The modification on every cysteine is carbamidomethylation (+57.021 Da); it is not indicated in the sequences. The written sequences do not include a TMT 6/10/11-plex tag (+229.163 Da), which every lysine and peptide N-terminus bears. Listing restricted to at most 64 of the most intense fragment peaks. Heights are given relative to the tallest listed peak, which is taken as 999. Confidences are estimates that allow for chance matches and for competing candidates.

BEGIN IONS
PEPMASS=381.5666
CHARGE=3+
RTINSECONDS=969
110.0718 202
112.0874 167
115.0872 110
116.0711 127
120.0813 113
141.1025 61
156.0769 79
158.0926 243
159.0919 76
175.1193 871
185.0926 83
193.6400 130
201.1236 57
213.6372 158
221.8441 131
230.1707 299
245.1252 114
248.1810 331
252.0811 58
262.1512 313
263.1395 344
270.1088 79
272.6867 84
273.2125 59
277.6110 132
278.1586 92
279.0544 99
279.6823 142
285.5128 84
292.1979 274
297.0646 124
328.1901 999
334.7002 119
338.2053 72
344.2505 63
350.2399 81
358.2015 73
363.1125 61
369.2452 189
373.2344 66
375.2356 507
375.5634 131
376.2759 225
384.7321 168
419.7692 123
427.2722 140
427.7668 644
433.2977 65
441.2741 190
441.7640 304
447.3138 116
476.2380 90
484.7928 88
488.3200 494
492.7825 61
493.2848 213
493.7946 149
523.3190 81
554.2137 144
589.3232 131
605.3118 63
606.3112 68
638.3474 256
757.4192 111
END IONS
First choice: RPGDLISR (prob. 0.99)
Formula: C46[13C]4H88N15[15N]O14
Theoretical neutral mass: 1141.6770 Da
Mass error: +0.8 ppm
Backbone bonds with an ion: 5 of 7
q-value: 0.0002
Neutral mass: 1141.678 Da
Fragment annotation:
112.0874 Imm-R-NH3
158.0926 y1-NH3+
175.1193 y1+
193.6400 b1++
201.1236 int IS
230.1707 whole tag
245.1252 y2-NH3+
262.1512 y2+
270.1088 int PGD
328.1901 b4++
375.2356 y3+
375.5634 precursor-H2O+++
384.7321 b5++
441.2741 b6++
484.7928 b7++
488.3200 y4+
523.3190 b3-NH3+
638.3474 b4-NH3+
757.4192 y7+

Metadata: The sample material stems from Oceanidesulfovibrio marinus. Peptides were produced with trypsin as the protease. Acquired on Q Exactive Plus with HCD.